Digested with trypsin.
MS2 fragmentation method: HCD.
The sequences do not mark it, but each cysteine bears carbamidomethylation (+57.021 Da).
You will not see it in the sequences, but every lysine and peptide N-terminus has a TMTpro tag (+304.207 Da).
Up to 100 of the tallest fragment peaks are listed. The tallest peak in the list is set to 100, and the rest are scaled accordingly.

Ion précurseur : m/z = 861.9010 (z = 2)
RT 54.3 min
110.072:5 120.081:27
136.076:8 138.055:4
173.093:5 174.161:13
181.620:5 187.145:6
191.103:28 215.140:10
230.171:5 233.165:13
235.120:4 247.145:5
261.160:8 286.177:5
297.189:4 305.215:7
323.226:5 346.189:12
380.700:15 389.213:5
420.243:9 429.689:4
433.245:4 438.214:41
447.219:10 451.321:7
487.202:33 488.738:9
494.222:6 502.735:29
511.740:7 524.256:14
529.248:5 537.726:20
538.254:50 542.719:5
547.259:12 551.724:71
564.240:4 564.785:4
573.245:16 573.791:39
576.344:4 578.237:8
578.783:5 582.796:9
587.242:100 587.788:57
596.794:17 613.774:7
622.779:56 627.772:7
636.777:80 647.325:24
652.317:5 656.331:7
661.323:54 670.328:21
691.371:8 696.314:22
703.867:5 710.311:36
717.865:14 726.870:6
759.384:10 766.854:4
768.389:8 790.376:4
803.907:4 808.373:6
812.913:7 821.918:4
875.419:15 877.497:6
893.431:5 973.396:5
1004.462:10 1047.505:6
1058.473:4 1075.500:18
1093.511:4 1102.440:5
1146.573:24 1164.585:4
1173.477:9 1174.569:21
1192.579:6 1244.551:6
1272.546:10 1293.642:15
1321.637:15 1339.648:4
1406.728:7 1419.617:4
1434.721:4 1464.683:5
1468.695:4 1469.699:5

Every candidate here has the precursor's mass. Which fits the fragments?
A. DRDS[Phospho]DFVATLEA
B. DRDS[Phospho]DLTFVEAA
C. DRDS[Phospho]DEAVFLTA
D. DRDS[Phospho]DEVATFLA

Chosen: C (DRDS[Phospho]DEAVFLTA). Ion types: b and y; matched: 5 for A, 4 for B, 14 for C and 8 for D.

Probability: 99%
What each peak is: 191.103 -> y2, 420.243 -> b1, 576.344 -> b2, 691.371 -> b3, 973.396 -> b5, 1102.440 -> b6, 551.724 -> b6(2+), 1173.477 -> b7, 587.242 -> b7(2+), 1272.546 -> b8, 636.777 -> b8(2+), 1419.617 -> b9, 710.311 -> b9(2+), 766.854 -> b10(2+), 173.093 -> y2-18, 286.177 -> y3-18, 433.245 -> y4-18, 875.419 -> b5-98, 1004.462 -> b6-98, 502.735 -> b6-98(2+), 542.719 -> b6-18(2+), 1075.500 -> b7-98, 538.254 -> b7-98(2+), 578.237 -> b7-18(2+), 1174.569 -> b8-98, 587.788 -> b8-98(2+), 627.772 -> b8-18(2+), 1321.637 -> b9-98, 661.323 -> b9-98(2+), 1434.721 -> b10-98, 717.865 -> b10-98(2+), 768.389 -> b11-98(2+), 808.373 -> b11-18(2+), 1244.551 -> a8, 812.913 -> precursor-98(2+), 187.145 -> internal LT-28, 215.140 -> internal LT, 233.165 -> internal FL-28, 247.145 -> internal VF, 261.160 -> internal FL, 120.081 -> imm. F, 305.215 -> intact tag